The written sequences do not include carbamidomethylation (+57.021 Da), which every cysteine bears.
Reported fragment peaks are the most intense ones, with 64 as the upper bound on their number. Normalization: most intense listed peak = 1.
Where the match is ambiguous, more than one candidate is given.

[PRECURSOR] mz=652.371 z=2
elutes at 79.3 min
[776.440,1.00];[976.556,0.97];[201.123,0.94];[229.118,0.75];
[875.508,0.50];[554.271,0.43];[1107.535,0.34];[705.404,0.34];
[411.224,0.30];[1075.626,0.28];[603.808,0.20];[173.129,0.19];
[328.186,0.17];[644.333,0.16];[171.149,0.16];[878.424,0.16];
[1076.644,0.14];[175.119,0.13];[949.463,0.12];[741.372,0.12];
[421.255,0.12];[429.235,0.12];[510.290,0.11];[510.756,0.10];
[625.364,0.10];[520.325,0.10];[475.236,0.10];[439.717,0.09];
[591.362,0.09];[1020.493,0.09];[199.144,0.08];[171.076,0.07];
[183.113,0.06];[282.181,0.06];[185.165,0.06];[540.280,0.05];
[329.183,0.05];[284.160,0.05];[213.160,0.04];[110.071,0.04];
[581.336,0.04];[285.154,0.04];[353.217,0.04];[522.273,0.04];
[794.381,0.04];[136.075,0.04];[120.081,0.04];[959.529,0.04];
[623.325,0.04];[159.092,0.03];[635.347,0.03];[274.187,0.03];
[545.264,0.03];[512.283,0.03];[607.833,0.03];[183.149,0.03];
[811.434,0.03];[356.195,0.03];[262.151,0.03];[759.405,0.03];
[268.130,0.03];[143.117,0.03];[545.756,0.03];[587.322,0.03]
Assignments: 175.12: y1, 274.19: y2, 421.26: y3, 520.33: y4, 591.36: y5, 705.40: y6, 776.44: y7, 875.51: y8, 976.56: y9, 1075.63: y10, 229.12: b2, 328.19: b3, 429.24: b4, 959.53: y9-NH3, 411.22: b4-H2O, 510.29: b5-H2O, 201.12: a2, 185.17: internal-IV-CO, 213.16: internal-IV, 285.15: internal-VAN, 356.20: internal-VANA, 120.08: immonium F
Possible peptides:
- DIVTVANAVFVR - 0.99
Elemental formula: C59H98N16O17
Matched intensity: 63%
Backbone bonds with an ion: 10 of 11
Measured neutral mass: 1302.727 Da

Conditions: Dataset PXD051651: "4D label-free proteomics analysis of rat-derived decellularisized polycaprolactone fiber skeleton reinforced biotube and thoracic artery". The origin of the sample is Rattus norvegicus. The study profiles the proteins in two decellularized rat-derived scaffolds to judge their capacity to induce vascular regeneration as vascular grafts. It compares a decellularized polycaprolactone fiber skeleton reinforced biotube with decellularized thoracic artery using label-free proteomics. Recorded for this sample: material: decellularized polycaprolactone fiber reinforced biotube. Protease for the digest: trypsin. The measurements used Orbitrap Fusion as the mass spectrometer and HCD for fragmentation.